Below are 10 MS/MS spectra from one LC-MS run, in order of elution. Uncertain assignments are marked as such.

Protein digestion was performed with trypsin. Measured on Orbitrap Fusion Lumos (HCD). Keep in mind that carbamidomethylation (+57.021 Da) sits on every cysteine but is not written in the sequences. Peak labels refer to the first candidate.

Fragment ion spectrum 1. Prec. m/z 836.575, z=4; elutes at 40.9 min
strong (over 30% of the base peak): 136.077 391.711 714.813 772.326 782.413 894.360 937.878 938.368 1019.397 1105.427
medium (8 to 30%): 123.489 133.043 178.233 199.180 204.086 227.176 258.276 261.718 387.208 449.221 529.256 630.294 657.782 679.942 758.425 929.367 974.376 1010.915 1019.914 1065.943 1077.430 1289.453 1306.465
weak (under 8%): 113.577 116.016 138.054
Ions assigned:
| m/z | ion |
|---|---|
| 529.256 | y4 |
| 782.413 | y6 |
| 391.711 | y6++ |
| 449.221 | y7++ |
| 657.782 | y10++ |
| 714.813 | y11++ |
| 772.326 | y12++ |
| 894.360 | y14++ |
| 937.878 | y15++ |
| 1019.397 | y16++ |
| 679.942 | y16+++ |
| 1105.427 | y18++ |
| 227.176 | b2 |
| 387.208 | b3 |
| 630.294 | b5 |
| 974.376 | b8 |
| 1306.465 | b11 |
| 929.367 | y15-NH3++ |
| 1289.453 | b11-NH3 |
| 199.180 | a2 |
| 133.043 | imm C(cam) |
| 136.077 | imm Y |
Proposed peptides:
1) LLCNEDNDCGDYSDEDNCEQDPRPPCR [near certain, 99%]
Molecular formula: C129H195N41O56S4; Observed mass: 3342.271 Da

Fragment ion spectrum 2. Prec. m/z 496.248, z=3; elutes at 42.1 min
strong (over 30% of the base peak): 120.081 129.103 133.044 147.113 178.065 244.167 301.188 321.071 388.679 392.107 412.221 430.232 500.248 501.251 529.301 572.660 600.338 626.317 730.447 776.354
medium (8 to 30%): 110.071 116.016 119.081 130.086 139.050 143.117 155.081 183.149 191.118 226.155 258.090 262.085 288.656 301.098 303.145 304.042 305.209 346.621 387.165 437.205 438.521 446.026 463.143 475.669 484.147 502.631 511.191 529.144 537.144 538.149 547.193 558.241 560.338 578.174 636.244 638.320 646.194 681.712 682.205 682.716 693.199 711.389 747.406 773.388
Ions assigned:
| m/z | ion |
|---|---|
| 147.113 | y1 |
| 244.167 | y2 |
| 501.251 | y4 |
| 711.389 | y6 |
| 776.354 | b6 |
| 388.679 | b6++ |
| 437.205 | b7++ |
| 129.103 | y1-H2O |
| 130.086 | y1-NH3 |
| 226.155 | y2-H2O |
| 110.071 | imm H |
| 120.081 | imm F |
| 133.044 | imm C(cam) |
Proposed peptides:
1) FRYHGDPIPCPK [very likely, 90%]
Molecular formula: C68H99N19O17S; Observed mass: 1485.722 Da

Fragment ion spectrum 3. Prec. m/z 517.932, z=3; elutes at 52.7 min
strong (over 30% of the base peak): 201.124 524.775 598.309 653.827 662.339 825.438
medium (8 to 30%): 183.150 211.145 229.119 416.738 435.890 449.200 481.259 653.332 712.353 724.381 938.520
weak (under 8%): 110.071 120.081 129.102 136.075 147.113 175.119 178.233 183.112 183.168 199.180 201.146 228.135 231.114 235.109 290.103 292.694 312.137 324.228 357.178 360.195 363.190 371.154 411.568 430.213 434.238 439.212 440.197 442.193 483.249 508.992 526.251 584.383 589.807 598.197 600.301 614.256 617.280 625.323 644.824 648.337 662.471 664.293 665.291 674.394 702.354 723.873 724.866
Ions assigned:
| m/z | ion |
|---|---|
| 175.119 | y1 |
| 434.238 | y4 |
| 360.195 | y6++ |
| 416.738 | y7++ |
| 481.259 | y8++ |
| 524.775 | y9++ |
| 598.309 | y10++ |
| 662.339 | y11++ |
| 229.119 | b2 |
| 357.178 | b3 |
| 702.354 | y6-NH3 |
| 653.332 | y11-H2O++ |
| 201.124 | a2 |
| 235.109 | int. FS |
| 120.081 | imm F |
Proposed peptides:
1) DLQFSEIRETSAR [near certain, 99%]
Molecular formula: C65H106N20O24; Observed mass: 1550.774 Da

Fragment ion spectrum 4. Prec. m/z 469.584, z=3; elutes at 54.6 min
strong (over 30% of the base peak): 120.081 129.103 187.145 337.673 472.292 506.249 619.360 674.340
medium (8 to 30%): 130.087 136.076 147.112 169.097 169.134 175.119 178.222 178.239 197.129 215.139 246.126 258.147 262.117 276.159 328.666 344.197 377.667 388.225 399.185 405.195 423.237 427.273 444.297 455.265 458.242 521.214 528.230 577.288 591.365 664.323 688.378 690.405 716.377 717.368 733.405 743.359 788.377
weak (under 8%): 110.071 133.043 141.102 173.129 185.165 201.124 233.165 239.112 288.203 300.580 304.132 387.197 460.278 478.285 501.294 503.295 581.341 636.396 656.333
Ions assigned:
| m/z | ion |
|---|---|
| 147.112 | y1 |
| 276.159 | y2 |
| 405.195 | y3 |
| 506.249 | y4 |
| 577.288 | y5 |
| 674.340 | y6 |
| 337.673 | y6++ |
| 788.377 | y7 |
| 472.292 | b4 |
| 619.360 | b5 |
| 733.405 | b6 |
| 129.103 | y1-H2O |
| 130.087 | y1-NH3 |
| 258.147 | y2-H2O |
| 656.333 | y6-H2O |
| 328.666 | y6-H2O++ |
| 455.265 | b4-NH3 |
| 716.377 | b6-NH3 |
| 444.297 | a4 |
| 591.365 | a5 |
| 141.102 | int. PA-CO |
| 169.097 | int. PA |
| 169.134 | int. PV-CO |
| 197.129 | int. PV |
| 262.117 | int. FN |
| 344.197 | int. FPV |
| 458.242 | int. PVFN |
| 528.230 | int. PATEE |
| 120.081 | imm F |
Proposed peptides:
1) KFPVFNPATEEK [near certain, 99%]
Molecular formula: C66H99N15O19; Observed mass: 1405.730 Da

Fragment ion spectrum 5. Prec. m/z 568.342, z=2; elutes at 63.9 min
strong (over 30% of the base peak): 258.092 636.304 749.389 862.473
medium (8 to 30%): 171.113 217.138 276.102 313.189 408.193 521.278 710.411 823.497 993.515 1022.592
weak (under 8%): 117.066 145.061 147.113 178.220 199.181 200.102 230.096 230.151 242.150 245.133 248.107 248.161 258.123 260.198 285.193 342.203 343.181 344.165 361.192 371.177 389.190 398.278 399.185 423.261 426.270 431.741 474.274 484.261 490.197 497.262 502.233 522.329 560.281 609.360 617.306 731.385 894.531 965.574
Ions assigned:
| m/z | ion |
|---|---|
| 147.113 | y1 |
| 260.198 | y2 |
| 423.261 | y3 |
| 522.329 | y4 |
| 609.360 | y5 |
| 710.411 | y6 |
| 823.497 | y7 |
| 894.531 | y8 |
| 965.574 | y9 |
| 1022.592 | y10 |
| 171.113 | b2 |
| 242.150 | b3 |
| 313.189 | b4 |
| 426.270 | b5 |
| 285.193 | a4 |
| 398.278 | a5 |
| 200.102 | int. GAA |
Proposed peptides:
1) IGAAITSVYLK [near certain, 99%]
Molecular formula: C53H90N12O15; Observed mass: 1134.669 Da
Further peaks fit a co-eluting peptide: GSMILDICTK [z=2] - b2 145.061, y2 248.161, b3 276.102, b4 389.190, y3 408.193, y4 521.278, y5 636.304, y6 749.389, y7 862.473, y8 993.515

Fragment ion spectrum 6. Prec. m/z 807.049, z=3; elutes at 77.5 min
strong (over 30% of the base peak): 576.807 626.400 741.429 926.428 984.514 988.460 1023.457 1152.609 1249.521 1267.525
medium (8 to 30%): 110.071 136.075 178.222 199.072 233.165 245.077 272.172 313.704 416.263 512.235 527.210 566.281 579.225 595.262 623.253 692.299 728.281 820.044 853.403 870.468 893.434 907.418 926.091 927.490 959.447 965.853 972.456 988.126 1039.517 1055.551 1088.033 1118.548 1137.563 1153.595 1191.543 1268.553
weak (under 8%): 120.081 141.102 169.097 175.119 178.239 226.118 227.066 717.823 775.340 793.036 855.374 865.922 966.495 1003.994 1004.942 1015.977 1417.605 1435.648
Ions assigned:
| m/z | ion |
|---|---|
| 175.119 | y1 |
| 416.263 | y4 |
| 626.400 | y6 |
| 313.704 | y6++ |
| 741.429 | y7 |
| 870.468 | y8 |
| 927.490 | y9 |
| 984.514 | y10 |
| 1055.551 | y11 |
| 1152.609 | y12 |
| 576.807 | y12++ |
| 865.922 | y16++ |
| 1003.994 | y18++ |
| 1039.517 | y19++ |
| 1088.033 | y20++ |
| 245.077 | b2 |
| 1267.525 | b10 |
| 775.340 | b14++ |
| 966.495 | y10-H2O |
| 227.066 | b2-H2O |
| 1249.521 | b10-H2O |
| 1417.605 | b12-H2O |
| 141.102 | int. PA-CO |
| 169.097 | int. PA |
| 226.118 | int. PAG |
| 527.210 | int. PAGGED |
| 579.225 | int. HYYD |
| 110.071 | imm H |
| 136.075 | imm Y |
Proposed peptides:
1) EDPAYLHYYDPAGGEDPLGAIR [near certain, 99%]
Molecular formula: C109H155N27O36; Observed mass: 2418.125 Da

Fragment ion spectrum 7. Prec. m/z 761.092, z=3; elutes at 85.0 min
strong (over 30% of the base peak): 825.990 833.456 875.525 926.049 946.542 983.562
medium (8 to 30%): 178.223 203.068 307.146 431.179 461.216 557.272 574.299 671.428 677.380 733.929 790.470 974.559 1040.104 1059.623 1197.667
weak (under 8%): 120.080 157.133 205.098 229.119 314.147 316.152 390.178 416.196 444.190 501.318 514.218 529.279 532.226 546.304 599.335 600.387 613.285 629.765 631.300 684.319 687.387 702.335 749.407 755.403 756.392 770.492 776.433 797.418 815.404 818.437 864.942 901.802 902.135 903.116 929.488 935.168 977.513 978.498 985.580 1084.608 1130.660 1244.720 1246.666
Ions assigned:
| m/z | ion |
|---|---|
| 501.318 | y4 |
| 600.387 | y5 |
| 671.428 | y6 |
| 770.492 | y7 |
| 985.580 | y10 |
| 1197.667 | y12 |
| 599.335 | y12++ |
| 677.380 | y13++ |
| 733.929 | y14++ |
| 790.470 | y15++ |
| 825.990 | y16++ |
| 875.525 | y17++ |
| 926.049 | y18++ |
| 983.562 | y19++ |
| 1040.104 | y20++ |
| 203.068 | b2 |
| 316.152 | b3 |
| 431.179 | b4 |
| 532.226 | b5 |
| 631.300 | b6 |
| 702.335 | b7 |
| 1084.608 | b10 |
| 756.392 | b15++ |
| 974.559 | y19-H2O++ |
| 514.218 | b5-H2O |
| 613.285 | b6-H2O |
| 684.319 | b7-H2O |
| 229.119 | int. DL |
Proposed peptides:
1) SDLDTVALLRPDGSAVAVVLNR [near certain, 99%]
Molecular formula: C98H169N29O33; Observed mass: 2280.254 Da
Further peaks fit a co-eluting peptide: FGANAILGVSLAVCK [z=2] - b2 205.098, y2 307.146, b4 390.178, b5 461.216, b6 574.299, b7 687.387, y7 776.433, y8 833.456, y9 946.542, y10 1059.623, y11 1130.660

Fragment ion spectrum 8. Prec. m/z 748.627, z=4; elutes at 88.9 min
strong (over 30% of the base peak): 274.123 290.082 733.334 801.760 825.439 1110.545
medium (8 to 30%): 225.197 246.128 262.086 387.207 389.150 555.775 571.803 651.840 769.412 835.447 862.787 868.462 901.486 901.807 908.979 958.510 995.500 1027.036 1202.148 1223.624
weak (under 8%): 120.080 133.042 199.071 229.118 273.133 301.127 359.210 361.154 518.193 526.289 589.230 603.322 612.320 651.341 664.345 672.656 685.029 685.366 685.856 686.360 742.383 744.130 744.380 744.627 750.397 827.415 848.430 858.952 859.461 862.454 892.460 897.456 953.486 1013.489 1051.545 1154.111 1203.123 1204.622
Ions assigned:
| m/z | ion |
|---|---|
| 571.803 | y10++ |
| 685.856 | y12++ |
| 835.447 | y14++ |
| 908.979 | y15++ |
| 958.510 | y16++ |
| 1027.036 | y17++ |
| 685.029 | y17+++ |
| 750.397 | y19+++ |
| 769.412 | y20+++ |
| 1202.148 | y21++ |
| 801.760 | y21+++ |
| 825.439 | y22+++ |
| 868.462 | y23+++ |
| 901.486 | y24+++ |
| 290.082 | b2 |
| 389.150 | b3 |
| 518.193 | b4 |
| 589.230 | b5 |
| 133.042 | a1 |
| 262.086 | a2 |
| 361.154 | a3 |
| 744.130 | precursor-H2O++++ |
| 744.380 | precursor-NH3++++ |
| 229.118 | int. EV |
| 120.080 | imm F |
| 685.366 | y17+++ isotope |
| 686.360 | y12++ isotope |
| 744.627 | precursor-NH3++++ isotope |
Proposed peptides:
1) CEVEAPGPVHVFWLLDGAPIQDTERR [near certain, 99%]
Molecular formula: C133H203N37O40S; Observed mass: 2990.479 Da

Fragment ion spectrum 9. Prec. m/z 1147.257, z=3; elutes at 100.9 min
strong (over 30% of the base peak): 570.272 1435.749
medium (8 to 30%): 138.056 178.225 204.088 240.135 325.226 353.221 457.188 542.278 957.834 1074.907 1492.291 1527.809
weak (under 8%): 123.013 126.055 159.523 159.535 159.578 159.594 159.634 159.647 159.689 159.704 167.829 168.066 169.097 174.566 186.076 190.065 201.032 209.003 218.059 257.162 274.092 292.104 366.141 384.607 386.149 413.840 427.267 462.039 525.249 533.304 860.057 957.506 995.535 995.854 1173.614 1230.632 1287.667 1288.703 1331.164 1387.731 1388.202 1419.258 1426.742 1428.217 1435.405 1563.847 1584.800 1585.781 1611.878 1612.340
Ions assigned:
| m/z | ion |
|---|---|
| 533.304 | y4 |
| 1584.800 | y14 |
| 1173.614 | y21++ |
| 1435.749 | y26++ |
| 1492.291 | y27++ |
| 1527.809 | y28++ |
| 1611.878 | y30++ |
| 1074.907 | y30+++ |
| 218.059 | b2 |
| 386.149 | b4 |
| 457.188 | b5 |
| 570.272 | b6 |
| 1426.742 | y26-H2O++ |
| 190.065 | a2 |
| 542.278 | a6 |
| 169.097 | int. PA |
| 240.135 | int. PAA |
| 353.221 | int. PAAL |
Proposed peptides:
1) GCPAALPLSNLYETLGVVGATTTQLYTDRTEK [toss-up, 60%]
2) none of these [toss-up, 40%]
Observed mass: 3438.749 Da

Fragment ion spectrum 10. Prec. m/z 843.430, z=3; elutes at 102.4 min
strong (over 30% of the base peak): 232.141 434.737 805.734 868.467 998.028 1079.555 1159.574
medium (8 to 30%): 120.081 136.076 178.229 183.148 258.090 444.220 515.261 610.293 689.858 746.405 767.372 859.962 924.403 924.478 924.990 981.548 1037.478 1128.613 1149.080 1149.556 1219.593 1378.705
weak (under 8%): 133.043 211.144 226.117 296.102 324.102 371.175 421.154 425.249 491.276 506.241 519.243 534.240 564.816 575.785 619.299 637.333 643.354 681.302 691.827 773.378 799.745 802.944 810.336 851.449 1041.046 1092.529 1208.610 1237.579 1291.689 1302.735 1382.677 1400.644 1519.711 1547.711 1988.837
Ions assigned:
| m/z | ion |
|---|---|
| 232.141 | y2 |
| 444.220 | y4 |
| 515.261 | y5 |
| 643.354 | y6 |
| 868.467 | y8 |
| 434.737 | y8++ |
| 981.548 | y9 |
| 491.276 | y9++ |
| 1128.613 | y10 |
| 564.816 | y10++ |
| 1291.689 | y11 |
| 1378.705 | y12 |
| 689.858 | y12++ |
| 746.405 | y13++ |
| 802.944 | y14++ |
| 859.962 | y15++ |
| 924.478 | y16++ |
| 998.028 | y17++ |
| 1079.555 | y18++ |
| 1159.574 | y19++ |
| 773.378 | y19+++ |
| 805.734 | y20+++ |
| 211.144 | b2 |
| 371.175 | b3 |
| 534.240 | b4 |
| 681.302 | b5 |
| 810.336 | b6 |
| 924.403 | b7 |
| 1037.478 | b8 |
| 1237.579 | b10 |
| 1400.644 | b11 |
| 1547.711 | b12 |
| 1149.080 | b19++ |
| 851.449 | y8-NH3 |
| 637.333 | y11-H2O++ |
| 1219.593 | b10-H2O |
| 183.148 | a2 |
| 506.241 | a4 |
| 226.117 | int. PQ |
| 258.090 | int. PC |
| 324.102 | int. CY |
| 421.154 | int. PCY |
| 425.249 | int. PQKA |
| 120.081 | imm F |
| 133.043 | imm C(cam) |
| 136.076 | imm Y |
Proposed peptides:
1) LPCYFENLLSYFLPQKAPDGR [near certain, 98%]
Molecular formula: C118H174N28O32S; Observed mass: 2527.268 Da